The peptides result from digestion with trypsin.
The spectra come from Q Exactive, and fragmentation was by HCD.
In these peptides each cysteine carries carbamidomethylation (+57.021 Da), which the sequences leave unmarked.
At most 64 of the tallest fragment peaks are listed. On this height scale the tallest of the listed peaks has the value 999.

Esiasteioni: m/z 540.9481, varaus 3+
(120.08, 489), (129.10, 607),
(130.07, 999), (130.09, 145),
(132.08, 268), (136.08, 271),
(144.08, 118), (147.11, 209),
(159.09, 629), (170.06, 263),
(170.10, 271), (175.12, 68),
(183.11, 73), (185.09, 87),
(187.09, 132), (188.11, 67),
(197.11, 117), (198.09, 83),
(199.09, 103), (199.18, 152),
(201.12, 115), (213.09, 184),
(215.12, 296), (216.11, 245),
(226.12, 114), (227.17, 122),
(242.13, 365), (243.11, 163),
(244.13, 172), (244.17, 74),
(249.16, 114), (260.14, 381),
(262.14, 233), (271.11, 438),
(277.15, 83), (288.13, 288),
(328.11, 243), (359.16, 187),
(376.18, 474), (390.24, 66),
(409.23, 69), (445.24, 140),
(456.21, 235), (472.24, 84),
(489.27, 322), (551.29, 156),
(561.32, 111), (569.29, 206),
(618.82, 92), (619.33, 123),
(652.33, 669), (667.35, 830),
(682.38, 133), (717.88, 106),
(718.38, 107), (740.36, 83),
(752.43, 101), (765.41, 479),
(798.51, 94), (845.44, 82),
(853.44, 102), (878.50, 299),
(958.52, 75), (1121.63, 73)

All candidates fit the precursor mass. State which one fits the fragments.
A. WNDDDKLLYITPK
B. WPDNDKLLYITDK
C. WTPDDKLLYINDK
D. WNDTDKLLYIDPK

C fits best. Tally of matched b and y ions: 3 for A, 4 for B, 12 for C and 3 for D.

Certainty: firm, 99%
Annotated peaks: y1 = 147.11, y2 = 262.14, y3 = 376.18, y4 = 489.27, y5 = 652.33, y6 = 765.41, y7 = 878.50, y9^2 = 561.32, y10^2 = 618.82, y11^2 = 667.35, y11^3 = 445.24, y12^2 = 717.88, b2 = 288.13, y1-H2O = 129.10, y1-NH3 = 130.09, y2-H2O = 244.13, y3-NH3 = 359.16, y4-NH3 = 472.24, a2 = 260.14, internal PD-CO = 185.09, internal LL-CO = 199.18, internal PD = 213.09, internal LL = 227.17, internal LY-CO = 249.16, internal LY = 277.15, internal PDD = 328.11, internal LLY = 390.24, internal PDDK = 456.21, internal PDDKL = 569.29, internal PDDKLL = 682.38, immonium Y = 136.08, immonium W = 159.09, y10^2 13C = 619.33, y12^2 13C = 718.38